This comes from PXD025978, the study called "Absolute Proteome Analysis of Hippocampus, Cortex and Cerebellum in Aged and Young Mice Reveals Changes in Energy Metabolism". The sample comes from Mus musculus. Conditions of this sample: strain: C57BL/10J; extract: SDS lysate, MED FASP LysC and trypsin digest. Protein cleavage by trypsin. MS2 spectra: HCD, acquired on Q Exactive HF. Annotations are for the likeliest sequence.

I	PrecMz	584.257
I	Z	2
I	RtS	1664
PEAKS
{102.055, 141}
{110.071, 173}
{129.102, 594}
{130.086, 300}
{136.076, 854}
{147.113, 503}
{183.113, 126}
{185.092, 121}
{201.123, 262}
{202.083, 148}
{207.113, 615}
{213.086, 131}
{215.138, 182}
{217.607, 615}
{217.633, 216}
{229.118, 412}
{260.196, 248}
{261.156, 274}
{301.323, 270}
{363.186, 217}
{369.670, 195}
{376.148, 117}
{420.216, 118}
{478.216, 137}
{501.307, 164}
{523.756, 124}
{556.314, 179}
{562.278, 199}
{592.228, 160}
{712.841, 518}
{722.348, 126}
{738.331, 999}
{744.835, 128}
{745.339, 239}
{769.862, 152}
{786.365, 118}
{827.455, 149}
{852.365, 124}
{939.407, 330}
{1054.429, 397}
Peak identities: {"147.11": "y1+ +K", "363.19": "y3+ +TD", "478.22": "y4+ +D", "738.33": "y6+ +PY", "369.67": "y6++", "852.37": "y7+ +N", "939.41": "y8+ +S", "1054.43": "y9+ +D", "229.12": "b2+ +ID", "129.10": "y1-H2O+", "130.09": "y1-NH3+", "201.12": "a2+", "202.08": "internal-SN", "376.15": "internal-PYD", "592.23": "internal-PYDTD", "136.08": "imm(Y)"}
Peptide: IDSNPYDTDK - good, 90%
Elemental formula: C49H74N12O21; Theoretical neutral mass: 1166.5091 Da; Explained intensity: 52%; Bonds covered: 7 of 9; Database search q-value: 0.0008; Precursor neutral mass: 1166.499 Da; Order taken from the database: P5-Y6, T8-D9